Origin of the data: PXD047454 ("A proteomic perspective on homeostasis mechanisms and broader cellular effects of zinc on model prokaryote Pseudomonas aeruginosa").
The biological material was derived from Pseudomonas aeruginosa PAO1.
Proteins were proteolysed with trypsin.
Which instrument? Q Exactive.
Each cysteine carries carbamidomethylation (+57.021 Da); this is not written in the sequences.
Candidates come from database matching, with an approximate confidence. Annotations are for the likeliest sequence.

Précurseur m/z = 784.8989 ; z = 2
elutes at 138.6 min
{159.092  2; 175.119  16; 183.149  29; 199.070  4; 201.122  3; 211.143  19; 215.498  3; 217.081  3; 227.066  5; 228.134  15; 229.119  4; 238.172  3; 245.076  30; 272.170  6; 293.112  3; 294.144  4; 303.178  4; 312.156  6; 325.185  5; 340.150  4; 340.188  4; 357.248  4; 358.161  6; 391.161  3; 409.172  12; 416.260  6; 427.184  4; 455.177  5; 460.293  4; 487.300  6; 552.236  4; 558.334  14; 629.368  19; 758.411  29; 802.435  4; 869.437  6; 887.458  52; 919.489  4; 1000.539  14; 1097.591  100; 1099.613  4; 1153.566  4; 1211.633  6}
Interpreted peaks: {"175.119": "y1", "303.178": "y2", "416.260": "y3", "487.300": "y4", "558.334": "y5", "629.368": "y6", "758.411": "y7", "887.458": "y8", "1000.539": "y9", "1097.591": "y10", "1211.633": "y11", "245.076": "b2", "358.161": "b3", "869.437": "y8-H2O", "227.066": "b2-H2O", "340.150": "b3-H2O", "455.177": "b4-NH3", "552.236": "b5-NH3", "217.081": "a2", "183.149": "internal PI-CO", "201.122": "internal DL-CO", "211.143": "internal PI", "228.134": "internal LN", "229.119": "internal DL", "325.185": "internal LNP", "340.188": "internal PIE"}
Call: EDLNPIEEAAALQR
Reliability: confident, 99%
Error: -0.6 ppm; Share of listed intensity explained: 85%; Bond coverage: 12 of 13; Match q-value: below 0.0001; Protein: Probable chromosome-partitioning protein ParB (spoOJ, Q9HT12); Location: 130-143